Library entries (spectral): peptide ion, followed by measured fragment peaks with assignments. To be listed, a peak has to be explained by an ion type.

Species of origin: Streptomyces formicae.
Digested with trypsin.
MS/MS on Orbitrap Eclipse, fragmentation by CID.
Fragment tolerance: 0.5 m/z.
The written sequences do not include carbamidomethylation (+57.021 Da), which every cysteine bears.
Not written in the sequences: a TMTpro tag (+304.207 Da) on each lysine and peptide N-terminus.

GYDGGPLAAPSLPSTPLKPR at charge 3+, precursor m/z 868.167
272.25 2 y(2)
426.16 33 b(6)^2+
457.79 4 y(5)^2+
482.77 20 b(7)^2+
600.44 43 y(8)^2+
640.30 17 b(3)
641.34 4 b(3) isotope
736.36 12 b(5)-H2O
748.96 61 y(11)^2+
754.37 52 b(5)
755.30 9 b(5) isotope
784.45 13 y(12)^2+
819.91 6 y(13)^2+
833.43 7 b(6)-H2O
914.63 19 y(5)
915.57 5 y(5) isotope
925.02 2 y(15)^2+
964.50 14 b(7)
965.48 3 b(7) isotope
982.08 16 y(17)^2+
1015.56 3 y(6)
1035.50 38 b(8)
1036.56 7 b(8) isotope
1039.55 3 y(18)^2+
1102.60 5 y(7)
1106.54 78 b(9)
1107.56 21 b(9) isotope
1166.10 12 b(18)^2+
1199.75 100 y(8)
1200.68 37 y(8) isotope
1290.62 3 b(11)
1312.82 4 y(9)
1313.92 3 y(9) isotope
1403.71 11 b(12)
1404.70 7 b(12) isotope
1496.90 49 y(11)
1497.89 21 y(11) isotope
1567.89 7 y(12)
1568.85 4 y(12) isotope
ID confidence: very strong

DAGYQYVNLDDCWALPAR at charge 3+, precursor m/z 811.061
343.16 72 y(3)
456.26 26 y(4)
457.28 8 y(4) isotope
501.77 5 b(6)^2+
527.34 6 y(5)
528.31 2 y(5) isotope
548.43 5 b(3)
664.91 12 b(9)^2+
839.45 9 b(5)
840.32 2 b(5) isotope
988.45 57 y(8)
988.93 100 b(14)^2+
1002.52 6 b(6)
1003.43 2 b(6) isotope
1045.00 45 b(15)^2+
1101.58 15 b(7)
1102.56 11 b(7) isotope
1216.59 3 y(10)
1328.65 5 b(9)
1329.65 3 b(9) isotope
ID confidence: very strong